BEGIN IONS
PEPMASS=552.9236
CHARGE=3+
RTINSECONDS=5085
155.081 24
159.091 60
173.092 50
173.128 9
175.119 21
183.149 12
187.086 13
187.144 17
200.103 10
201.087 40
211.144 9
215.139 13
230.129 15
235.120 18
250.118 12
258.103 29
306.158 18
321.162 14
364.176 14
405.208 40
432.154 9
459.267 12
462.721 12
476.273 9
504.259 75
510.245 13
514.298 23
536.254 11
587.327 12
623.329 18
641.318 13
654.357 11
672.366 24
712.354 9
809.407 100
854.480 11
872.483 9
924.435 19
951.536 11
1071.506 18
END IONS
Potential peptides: {"AEGAAWFDPAHPMTR": "99%"}
Calculated mass: 1655.7515 Da
Mass error: -1.5 ppm
Matched intensity: 62%
Bonds covered: 8 of 14
Species: Ruegeria pomeroyi
Observed mass: 1655.749 Da
Fragment matches: {"159.091": "imm W", "173.092": "a2", "175.119": "y1", "200.103": "internal-GAA", "201.087": "b2", "235.120": "internal-HP", "306.158": "internal-PAH", "321.162": "y5²⁺", "405.208": "y7²⁺", "462.721": "y8²⁺", "504.259": "y4", "536.254": "y9²⁺", "641.318": "y5", "712.354": "y6", "809.407": "y7", "924.435": "y8", "1071.506": "y9"}

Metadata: Species listed for the study: Alteromonas macleodii and Ruegeria pomeroyi DSS-3. The sample: strain: DSS-3; material: cells; medium: glucose + acetate. Digestion of the proteins employed trypsin. Instrument | Orbitrap Fusion.